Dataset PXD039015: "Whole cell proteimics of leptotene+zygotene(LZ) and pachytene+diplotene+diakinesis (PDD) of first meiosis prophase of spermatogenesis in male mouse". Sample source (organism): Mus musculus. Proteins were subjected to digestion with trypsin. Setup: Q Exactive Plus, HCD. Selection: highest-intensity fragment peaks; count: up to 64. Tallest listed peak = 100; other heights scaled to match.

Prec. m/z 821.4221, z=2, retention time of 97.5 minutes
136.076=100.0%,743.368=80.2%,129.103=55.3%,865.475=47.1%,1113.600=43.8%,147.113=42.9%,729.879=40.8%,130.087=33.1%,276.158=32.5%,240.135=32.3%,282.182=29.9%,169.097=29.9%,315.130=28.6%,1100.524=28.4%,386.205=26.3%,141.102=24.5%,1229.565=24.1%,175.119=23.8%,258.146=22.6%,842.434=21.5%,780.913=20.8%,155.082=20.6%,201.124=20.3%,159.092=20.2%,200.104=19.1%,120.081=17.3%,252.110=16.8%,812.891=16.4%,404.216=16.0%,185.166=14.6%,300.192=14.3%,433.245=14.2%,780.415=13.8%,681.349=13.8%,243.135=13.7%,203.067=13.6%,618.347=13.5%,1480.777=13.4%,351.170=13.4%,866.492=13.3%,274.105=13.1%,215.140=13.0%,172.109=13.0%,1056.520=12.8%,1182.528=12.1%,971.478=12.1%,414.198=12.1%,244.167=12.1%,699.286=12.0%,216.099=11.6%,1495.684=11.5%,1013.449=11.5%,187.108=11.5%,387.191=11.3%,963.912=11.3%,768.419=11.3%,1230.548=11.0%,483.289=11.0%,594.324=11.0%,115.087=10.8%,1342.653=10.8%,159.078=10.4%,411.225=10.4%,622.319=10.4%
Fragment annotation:
y1	175.119
y7	743.368
y8	842.434
y9	971.478
y10	1100.524
y11	1229.565
y12	1342.653
b2	201.124
b3	300.192
b3-18	282.182
First choice: LSVLEEEVPESSPAR
Estimated confidence: 99%
Modifications: none
Molecular formula: C70H116N18O27
Error: +2.4 ppm
Matched intensity: 19%
Cleavages seen: 8 of 14
Species: Mus musculus
Measured neutral mass: 1640.830 Da
Order not shown by the fragments: L1-S2, P9-A14